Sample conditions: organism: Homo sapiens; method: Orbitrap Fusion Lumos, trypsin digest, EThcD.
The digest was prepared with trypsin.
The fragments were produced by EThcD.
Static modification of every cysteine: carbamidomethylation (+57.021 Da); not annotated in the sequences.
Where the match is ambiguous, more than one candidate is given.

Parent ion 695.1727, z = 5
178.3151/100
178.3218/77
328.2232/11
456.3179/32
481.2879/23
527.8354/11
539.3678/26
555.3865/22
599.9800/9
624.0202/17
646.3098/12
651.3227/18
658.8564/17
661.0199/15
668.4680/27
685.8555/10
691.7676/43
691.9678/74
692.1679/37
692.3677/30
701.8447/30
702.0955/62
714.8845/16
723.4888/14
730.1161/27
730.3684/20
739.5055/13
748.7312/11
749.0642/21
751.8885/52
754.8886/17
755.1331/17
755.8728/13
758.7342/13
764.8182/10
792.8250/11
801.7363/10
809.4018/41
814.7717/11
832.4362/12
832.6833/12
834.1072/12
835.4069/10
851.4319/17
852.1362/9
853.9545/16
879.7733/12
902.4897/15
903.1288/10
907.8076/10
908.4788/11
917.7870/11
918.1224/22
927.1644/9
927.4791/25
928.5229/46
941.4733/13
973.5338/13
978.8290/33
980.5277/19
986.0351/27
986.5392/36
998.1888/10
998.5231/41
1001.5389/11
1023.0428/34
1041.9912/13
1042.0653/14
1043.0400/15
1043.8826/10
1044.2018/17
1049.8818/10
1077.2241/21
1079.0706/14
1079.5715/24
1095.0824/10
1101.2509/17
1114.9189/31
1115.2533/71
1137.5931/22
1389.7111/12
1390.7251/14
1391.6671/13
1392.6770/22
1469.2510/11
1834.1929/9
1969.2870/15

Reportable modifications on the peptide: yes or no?
No, nothing to report.

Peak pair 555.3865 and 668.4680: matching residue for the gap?
The gap is 113.0815, which matches leucine or isoleucine (L/I), residue mass 113.0841.

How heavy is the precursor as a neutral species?
It is 3470.827 Da, since (m/z − 1.00728) × 5 gives that value.

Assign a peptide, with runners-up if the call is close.
NIVHGINHAEITADDKIVSAASCTTNAIVPVLK
Assignment confidence: firm
Not ruled out: none in contention

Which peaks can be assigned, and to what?
456.3179 = y4, 481.2879 = c4, 539.3678 = z5, 555.3865 = y5, 658.8564 = c12++, 668.4680 = y6, 685.8555 = b13++, 691.7676 = precursor-NH3^5, 691.9678 = precursor-NH3^5 13C, 692.1679 = precursor-NH3^5 13C2, 692.3677 = precursor-NH3^5 13C3, 714.8845 = z14++, 723.4888 = z7, 739.5055 = y7, 751.8885 = c14++, 758.7342 = y22+++, 809.4018 = c15++, 834.1072 = z24+++, 902.4897 = c8, 928.5229 = z18++, 973.5338 = c9, 978.8290 = c28+++, 986.0351 = z19++, 986.5392 = z19++ 13C, 998.1888 = z29+++, 1023.0428 = c19++, 1043.0400 = y20-NH3++, 1043.8826 = z30+++, 1044.2018 = c30+++, 1077.2241 = c31+++, 1079.0706 = z21++, 1079.5715 = z21++ 13C, 1114.9189 = c32+++, 1115.2533 = c32+++ 13C, 1137.5931 = y22++